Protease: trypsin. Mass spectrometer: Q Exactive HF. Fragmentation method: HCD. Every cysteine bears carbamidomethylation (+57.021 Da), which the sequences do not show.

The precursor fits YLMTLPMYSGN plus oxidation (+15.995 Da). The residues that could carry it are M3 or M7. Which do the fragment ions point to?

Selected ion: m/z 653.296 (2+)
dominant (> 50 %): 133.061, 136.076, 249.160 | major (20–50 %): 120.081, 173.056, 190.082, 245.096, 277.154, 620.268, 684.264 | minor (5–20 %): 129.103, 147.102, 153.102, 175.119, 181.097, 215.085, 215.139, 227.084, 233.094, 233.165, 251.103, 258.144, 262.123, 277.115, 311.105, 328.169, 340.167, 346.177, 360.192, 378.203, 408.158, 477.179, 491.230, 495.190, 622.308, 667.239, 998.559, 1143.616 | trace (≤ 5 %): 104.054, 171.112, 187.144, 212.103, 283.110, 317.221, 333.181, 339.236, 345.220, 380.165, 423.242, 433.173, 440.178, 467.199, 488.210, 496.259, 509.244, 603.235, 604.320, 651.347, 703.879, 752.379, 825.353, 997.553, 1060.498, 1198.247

It sits on M7: YLMTLPM(+15.99)YSGN. The signal assigned to b(4) at 509.244 and y(6) at 684.264 is compatible with M7 and not with M3.

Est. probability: 99%
What each peak is: 136.076 -> immonium Y | 249.160 -> a(2) | 133.061 -> y(1) | 277.154 -> b(2) | 245.096 -> int. PM(+15.99) | 684.264 -> y(6) | 173.056 -> y(2)-NH3 | 190.082 -> y(2) | 620.268 -> y(6)-CH4SO | 328.169 -> int. LMT-H2O | 408.158 -> int. PM(+15.99)Y | 491.230 -> b(4)-H2O | 495.190 -> int. PM(+15.99)YS | 277.115 -> y(3) | 215.085 -> int. MT-H2O | 667.239 -> y(6)-NH3 | 215.139 -> int. TL | 346.177 -> int. LMT | 233.094 -> int. MT | 311.105 -> int. M(+15.99)Y | 251.103 -> int. YS | 440.178 -> y(4) | 187.144 -> int. TL-CO | 509.244 -> b(4) | 104.054 -> immonium M | 604.320 -> b(5)-H2O | 283.110 -> int. M(+15.99)Y-CO